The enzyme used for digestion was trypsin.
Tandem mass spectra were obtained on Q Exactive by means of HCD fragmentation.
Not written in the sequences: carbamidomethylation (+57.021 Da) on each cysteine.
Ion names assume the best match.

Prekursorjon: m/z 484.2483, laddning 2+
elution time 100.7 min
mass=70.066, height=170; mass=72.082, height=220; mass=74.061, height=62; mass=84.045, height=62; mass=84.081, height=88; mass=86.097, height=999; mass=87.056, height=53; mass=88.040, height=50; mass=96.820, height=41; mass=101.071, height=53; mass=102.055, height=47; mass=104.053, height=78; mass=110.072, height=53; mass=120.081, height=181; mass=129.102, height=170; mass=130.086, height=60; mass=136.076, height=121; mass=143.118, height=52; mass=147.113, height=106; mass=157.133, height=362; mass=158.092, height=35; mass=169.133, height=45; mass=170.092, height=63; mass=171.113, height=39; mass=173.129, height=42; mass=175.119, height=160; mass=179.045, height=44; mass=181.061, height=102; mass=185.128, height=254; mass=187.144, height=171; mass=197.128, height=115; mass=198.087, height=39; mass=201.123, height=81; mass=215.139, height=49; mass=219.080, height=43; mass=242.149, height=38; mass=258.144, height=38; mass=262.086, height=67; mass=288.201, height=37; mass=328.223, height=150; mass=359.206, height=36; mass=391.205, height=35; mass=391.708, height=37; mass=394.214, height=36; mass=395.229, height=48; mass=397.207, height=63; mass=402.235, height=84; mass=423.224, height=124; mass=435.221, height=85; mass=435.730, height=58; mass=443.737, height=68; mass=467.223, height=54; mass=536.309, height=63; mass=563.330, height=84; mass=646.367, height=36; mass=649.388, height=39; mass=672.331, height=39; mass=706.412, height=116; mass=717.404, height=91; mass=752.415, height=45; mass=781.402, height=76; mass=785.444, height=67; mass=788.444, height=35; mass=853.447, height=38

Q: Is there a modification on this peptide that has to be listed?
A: Yes. The peptide carries the following: oxidation on M2.

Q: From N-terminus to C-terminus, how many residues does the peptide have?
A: 8 residues.

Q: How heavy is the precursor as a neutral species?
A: First m/z − 1.00728, then × 2: 966.482 Da.

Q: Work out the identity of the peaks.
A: 147.113 -> y1; 423.224 -> y3; 536.309 -> y4; 649.388 -> y5; 706.412 -> y6; 853.447 -> y7; 262.086 -> b2; 129.102 -> y1-H2O; 130.086 -> y1-NH3; 258.144 -> y2-H2O; 198.087 -> b2-CH4SO; 87.056 -> a1; 84.045 -> Imm-E-H2O; 84.081 -> Imm-K-NH3; 86.097 -> Imm-L/I; 102.055 -> Imm-E; 104.053 -> Imm-M; 120.081 -> Imm-F

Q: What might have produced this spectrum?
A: NM(+15.99)GLIFEK (almost certain)

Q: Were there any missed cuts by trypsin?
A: Zero missed sites.

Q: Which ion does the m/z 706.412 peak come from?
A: It is y6 at m/z 706.412: the last 6 residues (GLIFEK), charge 1+.